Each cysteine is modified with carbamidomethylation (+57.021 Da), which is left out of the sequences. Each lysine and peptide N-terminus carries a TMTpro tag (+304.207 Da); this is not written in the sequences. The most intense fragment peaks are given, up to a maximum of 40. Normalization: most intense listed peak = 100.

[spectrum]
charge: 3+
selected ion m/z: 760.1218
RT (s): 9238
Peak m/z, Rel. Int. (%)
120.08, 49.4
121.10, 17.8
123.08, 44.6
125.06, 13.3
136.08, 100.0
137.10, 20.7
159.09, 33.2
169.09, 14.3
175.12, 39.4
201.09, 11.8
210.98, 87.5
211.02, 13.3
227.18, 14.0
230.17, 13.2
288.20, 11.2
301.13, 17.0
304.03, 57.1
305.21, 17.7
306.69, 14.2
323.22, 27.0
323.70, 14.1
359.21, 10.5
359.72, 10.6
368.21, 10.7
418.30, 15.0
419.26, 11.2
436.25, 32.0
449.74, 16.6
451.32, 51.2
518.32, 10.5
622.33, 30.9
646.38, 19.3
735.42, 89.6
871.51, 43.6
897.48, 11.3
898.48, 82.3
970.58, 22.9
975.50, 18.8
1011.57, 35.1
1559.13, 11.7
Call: MWLYLLALVGLWNLLR
Certainty: 0.99
Modified residues: only the fixed ones | Mass error: +1.7 ppm | Intensity explained: 49% | Bonds covered: 9 of 15 | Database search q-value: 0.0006 | Order not shown by the fragments: L6-L8, G10-L14
Peak identities:
- y1+, 175.12
- y2+, 288.20
- y7+, 871.51
- y8+, 970.58
- b1+, 436.25
- b2+, 622.33
- b3+, 735.42
- b4+, 898.48
- b5+, 1011.57
- int(LL), 227.18
- int(WN), 301.13
- imm Y, 136.08
- imm W, 159.09
- intact tag, 305.21

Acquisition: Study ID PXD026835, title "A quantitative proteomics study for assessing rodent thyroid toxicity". This one is from Rattus norvegicus. Sample details: strain: Wistar (RjHan:WI), male; material: liver; fraction: 1. Enzyme: trypsin. Precursors were fragmented using HCD; instrument: Q Exactive HF.